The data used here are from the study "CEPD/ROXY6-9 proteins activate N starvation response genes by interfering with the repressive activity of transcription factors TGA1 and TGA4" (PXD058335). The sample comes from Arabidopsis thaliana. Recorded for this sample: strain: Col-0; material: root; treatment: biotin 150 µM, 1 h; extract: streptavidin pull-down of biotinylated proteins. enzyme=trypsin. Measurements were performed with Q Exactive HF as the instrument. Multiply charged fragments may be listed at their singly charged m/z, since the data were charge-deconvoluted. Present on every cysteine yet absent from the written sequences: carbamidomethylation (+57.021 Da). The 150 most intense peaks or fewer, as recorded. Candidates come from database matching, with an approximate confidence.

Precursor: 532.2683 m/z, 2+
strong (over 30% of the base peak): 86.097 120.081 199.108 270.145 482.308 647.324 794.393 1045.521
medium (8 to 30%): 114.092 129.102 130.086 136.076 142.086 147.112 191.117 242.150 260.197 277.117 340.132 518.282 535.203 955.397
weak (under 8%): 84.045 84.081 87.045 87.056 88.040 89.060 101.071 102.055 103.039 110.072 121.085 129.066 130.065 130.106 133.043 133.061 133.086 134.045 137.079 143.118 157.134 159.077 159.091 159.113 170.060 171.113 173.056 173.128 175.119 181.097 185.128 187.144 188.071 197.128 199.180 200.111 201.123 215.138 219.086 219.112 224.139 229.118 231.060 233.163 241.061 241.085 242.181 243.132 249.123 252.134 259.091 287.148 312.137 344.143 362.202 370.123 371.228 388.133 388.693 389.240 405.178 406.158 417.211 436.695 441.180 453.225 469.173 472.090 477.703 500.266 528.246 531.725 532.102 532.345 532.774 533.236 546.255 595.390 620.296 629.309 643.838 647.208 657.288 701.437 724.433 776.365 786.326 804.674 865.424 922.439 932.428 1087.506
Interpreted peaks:
ion	m/z
imm. E-H2O	84.045
imm. K-NH3	84.081
imm. L/I	86.097
int(GA-CO)	101.071
imm. E	102.055
a(1)	114.092
imm. F	120.081
imm. F+i	121.085
int(GA)	129.066
y(1)-H2O	129.102
y(1)-NH3	130.086
y(1)-H2O+i	130.106
b(1)	142.086
y(1)	147.112
a(2)	171.113
b(2)-H2O	181.097
int(AF-CO)	191.117
b(2)	199.108
b(2)+i	200.111
int(EL-CO)	215.138
int(AF)	219.112
a(3)	242.150
int(EL)	243.132
int(FE-CO)	249.123
b(3)-H2O	252.134
int(EE)	259.091
y(2)	260.197
b(3)	270.145
int(FE)	277.117
int(EEE-H2O)	370.123
y(3)-H2O	371.228
int(EEE)	388.133
y(6)-H2O²⁺	388.693
y(3)	389.240
int(GAFE)	405.178
int(FEE)	406.158
b(4)	417.211
y(4)-H2O	500.266
y(4)	518.282
b(5)-H2O	528.246
int(FEEE)	535.203
b(5)	546.255
y(5)-H2O	629.309
y(5)	647.324
b(6)-H2O	657.288
b(7)-H2O	786.326
y(6)	794.393
y(7)	865.424
Sequences that fit:
* [+27.9949]-IGAFEEELK, 90%
Mods: formylation on the N-terminus
Theoretical neutral mass: 1062.5233 Da
Intensity explained: 74%
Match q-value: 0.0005
Measured neutral mass: 1062.522 Da